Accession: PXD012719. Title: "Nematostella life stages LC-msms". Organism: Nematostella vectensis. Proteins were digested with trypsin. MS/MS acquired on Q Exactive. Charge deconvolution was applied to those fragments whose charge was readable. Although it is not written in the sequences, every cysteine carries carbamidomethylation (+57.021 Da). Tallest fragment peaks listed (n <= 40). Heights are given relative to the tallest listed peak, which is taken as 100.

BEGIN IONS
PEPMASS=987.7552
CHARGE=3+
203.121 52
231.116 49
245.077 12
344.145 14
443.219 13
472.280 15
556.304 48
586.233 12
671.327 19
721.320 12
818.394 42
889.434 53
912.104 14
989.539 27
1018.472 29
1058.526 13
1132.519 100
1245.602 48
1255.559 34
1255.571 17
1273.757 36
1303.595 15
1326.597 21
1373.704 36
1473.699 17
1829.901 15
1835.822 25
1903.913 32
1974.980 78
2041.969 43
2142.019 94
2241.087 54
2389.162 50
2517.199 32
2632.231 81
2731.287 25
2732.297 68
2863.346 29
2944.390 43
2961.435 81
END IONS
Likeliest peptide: [Gln->pyro-Glu]-QTESNGPEYMVTWEAPDFDGHDPDLK
Posterior probability: 0.60
Observed mass: 2960.244 Da
Peak annotations: y4+ = 472.280 | y11+ = 1255.559 | y12+ = 1326.597